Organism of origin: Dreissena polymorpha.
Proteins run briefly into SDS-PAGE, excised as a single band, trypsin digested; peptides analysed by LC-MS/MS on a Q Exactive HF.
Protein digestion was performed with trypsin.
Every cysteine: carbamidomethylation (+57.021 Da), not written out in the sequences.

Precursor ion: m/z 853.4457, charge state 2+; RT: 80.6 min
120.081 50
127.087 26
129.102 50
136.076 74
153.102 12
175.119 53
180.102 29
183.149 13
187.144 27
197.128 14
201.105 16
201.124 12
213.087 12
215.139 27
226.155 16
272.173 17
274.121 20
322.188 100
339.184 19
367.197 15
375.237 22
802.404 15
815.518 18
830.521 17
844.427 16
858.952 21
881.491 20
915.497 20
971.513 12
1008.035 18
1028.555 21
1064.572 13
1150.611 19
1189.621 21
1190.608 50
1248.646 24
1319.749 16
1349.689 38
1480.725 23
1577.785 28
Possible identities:
1. KPMTGYFLFLADFR [0.99]
Modified residues: none | Chemical formula: C83H120N18O19S | Mass error: +4.1 ppm | Matched intensity: 47% | Neutral mass: 1704.877 Da | Residues whose order the peaks leave open: G5-Y6, L8-D12
Labelled peaks: 175.12 is y1, 322.19 is y2, 881.49 is y7, 1028.56 is y8, 1248.65 is y10, 1349.69 is y11, 1480.73 is y12, 1577.79 is y13, 226.16 is b2, 339.18 is b3-H2O, 844.43 is precursor-H2O 2+, 120.08 is imm(F), 136.08 is imm(Y)